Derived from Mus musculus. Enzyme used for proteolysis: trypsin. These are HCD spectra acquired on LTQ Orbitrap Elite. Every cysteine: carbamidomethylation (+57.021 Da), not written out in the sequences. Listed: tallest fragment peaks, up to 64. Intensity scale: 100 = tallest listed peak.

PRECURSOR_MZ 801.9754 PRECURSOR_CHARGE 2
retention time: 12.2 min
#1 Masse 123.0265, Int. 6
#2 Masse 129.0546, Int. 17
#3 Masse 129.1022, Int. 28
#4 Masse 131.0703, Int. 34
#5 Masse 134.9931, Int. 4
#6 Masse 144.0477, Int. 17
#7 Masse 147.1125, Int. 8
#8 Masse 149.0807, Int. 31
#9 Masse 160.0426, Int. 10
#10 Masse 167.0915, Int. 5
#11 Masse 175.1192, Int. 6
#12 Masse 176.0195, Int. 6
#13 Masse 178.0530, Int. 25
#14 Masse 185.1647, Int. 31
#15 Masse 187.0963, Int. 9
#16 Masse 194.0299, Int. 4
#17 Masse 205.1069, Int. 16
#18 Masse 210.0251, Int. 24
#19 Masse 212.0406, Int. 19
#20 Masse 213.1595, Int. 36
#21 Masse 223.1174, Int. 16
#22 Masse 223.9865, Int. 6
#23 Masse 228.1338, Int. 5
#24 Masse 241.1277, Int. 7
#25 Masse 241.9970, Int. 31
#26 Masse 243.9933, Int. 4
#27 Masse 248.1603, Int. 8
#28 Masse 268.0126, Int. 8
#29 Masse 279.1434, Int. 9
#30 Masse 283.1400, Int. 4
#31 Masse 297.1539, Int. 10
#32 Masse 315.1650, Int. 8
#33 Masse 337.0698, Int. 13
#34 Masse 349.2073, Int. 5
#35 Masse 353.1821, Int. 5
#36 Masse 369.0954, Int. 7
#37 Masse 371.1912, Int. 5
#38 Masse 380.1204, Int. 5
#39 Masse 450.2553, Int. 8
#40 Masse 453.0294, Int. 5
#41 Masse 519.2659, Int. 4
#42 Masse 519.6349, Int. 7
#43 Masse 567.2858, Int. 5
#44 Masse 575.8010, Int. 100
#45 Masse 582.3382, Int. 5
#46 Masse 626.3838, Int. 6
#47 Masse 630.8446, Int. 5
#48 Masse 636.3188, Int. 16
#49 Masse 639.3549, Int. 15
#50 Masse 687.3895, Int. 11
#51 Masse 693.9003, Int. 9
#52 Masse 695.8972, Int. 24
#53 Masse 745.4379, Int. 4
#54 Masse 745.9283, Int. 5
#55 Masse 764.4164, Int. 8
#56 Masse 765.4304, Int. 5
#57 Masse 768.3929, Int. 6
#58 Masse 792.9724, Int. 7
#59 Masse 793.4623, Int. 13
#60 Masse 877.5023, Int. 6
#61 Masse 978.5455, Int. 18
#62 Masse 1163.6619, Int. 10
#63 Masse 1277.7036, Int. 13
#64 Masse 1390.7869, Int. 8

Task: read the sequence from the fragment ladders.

With a charge of 2+, the precursor at m/z 801.9754 amounts to 1601.936 Da as a neutral molecule.

The y series is read from the C-terminus and starts from water plus a proton (19.018):
y1 147.1125: +128.0947 = K
y2 248.1603: +101.0478 = T
y3 349.2073: +101.0470 = T
y4 450.2553: +101.0480 = T
y(n) 636.3188: +186.0635 = possibly W, or A + D, or E + G (order not shown)
y(n) 764.4164: +128.0976 = K
y(n) 877.5023: +113.0859 = L/I
y(n) 978.5455: +101.0432 = T
y(n) 1163.6619: +185.1164 = possibly G + K (order not shown)
y(n) 1277.7036: +114.0417 = N
y(n) 1390.7869: +113.0833 = L/I
Gap from the last y ion to MH+: 212.16 = possibly L/I + V (order not shown)

That gives [212.16 Da]LN[185.1164 Da]TLK[186.0635 Da]TTTK; these steps do not settle the rest. Each L may be isoleucine.

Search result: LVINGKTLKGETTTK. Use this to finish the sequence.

LV weighs 212.152, for the gap of 212.16.
GK weighs 185.116, for the gap of 185.1164.
GE weighs 186.064, for the gap of 186.0635.
Whole peptide: calculated 1601.935 Da, measured 1601.936.

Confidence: near certain, 99%
Labelled peaks: b2 at 213.1595, a2 at 185.1647, y1-18 at 129.1022, y13(2+) at 695.8972, y9 at 978.5455, y6 at 636.3188, y12(2+) at 639.3549, precursor-17(2+) at 793.4623, y12 at 1277.7036, y13-17(2+) at 687.3895, y11 at 1163.6619, internal KGE-18 at 297.1539, y1 at 147.1125, y13 at 1390.7869, internal KGE at 315.1650, y4 at 450.2553, y2 at 248.1603, y7 at 764.4164, precursor-18(2+) at 792.9724, y8 at 877.5023, y3 at 349.2073, y11(2+) at 582.3382, y12-17(2+) at 630.8446, y14(2+) at 745.4379